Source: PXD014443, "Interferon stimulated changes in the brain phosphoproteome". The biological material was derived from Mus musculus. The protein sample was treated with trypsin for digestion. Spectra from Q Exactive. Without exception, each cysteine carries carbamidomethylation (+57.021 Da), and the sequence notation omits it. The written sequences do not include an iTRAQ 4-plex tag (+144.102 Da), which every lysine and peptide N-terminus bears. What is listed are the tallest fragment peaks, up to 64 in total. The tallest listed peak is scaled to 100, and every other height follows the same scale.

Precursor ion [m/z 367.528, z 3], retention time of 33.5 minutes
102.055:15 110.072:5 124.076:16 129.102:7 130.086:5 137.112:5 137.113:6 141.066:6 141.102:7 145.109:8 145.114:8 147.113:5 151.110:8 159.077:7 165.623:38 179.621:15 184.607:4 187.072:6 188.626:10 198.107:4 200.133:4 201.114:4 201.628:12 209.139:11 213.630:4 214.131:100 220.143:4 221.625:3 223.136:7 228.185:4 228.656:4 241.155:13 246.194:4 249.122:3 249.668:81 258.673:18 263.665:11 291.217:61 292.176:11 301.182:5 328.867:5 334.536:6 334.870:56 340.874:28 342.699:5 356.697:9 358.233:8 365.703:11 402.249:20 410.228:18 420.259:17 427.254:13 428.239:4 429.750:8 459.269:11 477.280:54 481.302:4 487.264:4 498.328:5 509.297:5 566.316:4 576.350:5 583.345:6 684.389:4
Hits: {"RGS(ph)VGEK": 0.99}
Elemental formula: C37[13C]6H78N13[15N]2O16P
Calculated monoisotopic mass: 1099.5631 Da
Cleavages seen: 6 of 6
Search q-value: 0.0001
Protein match: Rab11 family-interacting protein 5 (Rab11fip5, Q8R361)
Protein's organism: Mus musculus
Order not fixed by the main ion series: none
What each peak is:
immonium E	102.06
whole tag	145.11
b1 2+	151.11
int(GE-CO)	159.08
b2 2+	179.62
int(GE)	187.07
y2-H2O 2+	201.63
b3-H3PO4 2+	214.13
b4-H3PO4 2+	263.67
y1	291.22
b5-H3PO4 2+	292.18
p-H3PO4 3+	334.87
b6-H3PO4 2+	356.70
b2	358.23
y2-H2O	402.25
y2	420.26
b3-H3PO4	427.25
y3-H2O	459.27
y3	477.28
y4	576.35
b5-H3PO4	583.35